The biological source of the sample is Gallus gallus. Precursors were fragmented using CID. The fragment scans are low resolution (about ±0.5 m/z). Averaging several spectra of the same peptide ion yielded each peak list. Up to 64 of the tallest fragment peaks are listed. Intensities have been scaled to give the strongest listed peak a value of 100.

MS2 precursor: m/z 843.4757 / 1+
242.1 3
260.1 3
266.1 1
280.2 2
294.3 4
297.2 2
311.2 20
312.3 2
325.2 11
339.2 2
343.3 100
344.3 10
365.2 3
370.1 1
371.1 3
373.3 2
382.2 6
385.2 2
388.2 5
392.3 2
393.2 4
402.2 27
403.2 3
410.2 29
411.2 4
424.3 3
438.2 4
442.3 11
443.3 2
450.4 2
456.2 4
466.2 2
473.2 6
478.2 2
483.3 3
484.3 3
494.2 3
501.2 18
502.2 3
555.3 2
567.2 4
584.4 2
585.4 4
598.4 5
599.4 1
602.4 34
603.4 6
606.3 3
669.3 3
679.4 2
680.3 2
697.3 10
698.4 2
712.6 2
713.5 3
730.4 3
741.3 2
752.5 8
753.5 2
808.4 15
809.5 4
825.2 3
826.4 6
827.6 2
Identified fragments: [(343.3, "y3"), (442.3, "y4"), (602.4, "y5"), (402.2, "b3"), (501.2, "b4"), (697.3, "b6"), (325.2, "y3-H2O"), (403.2, "b3 M+1"), (443.3, "y4 M+1"), (502.2, "b4 M+1"), (603.4, "y5 M+1"), (698.4, "b6 M+1")]
Suggested sequence: IQC(cam)VPVK 99%
Modifications: carbamidomethylation on C3; Monoisotopic mass: 842.4684 Da; Source protein: Mucin-5B (MUC5B, Q98UI9); Position in protein: 1908-1914; Taxon: Gallus gallus; Order not shown by the fragments: I1-Q2, P5-V6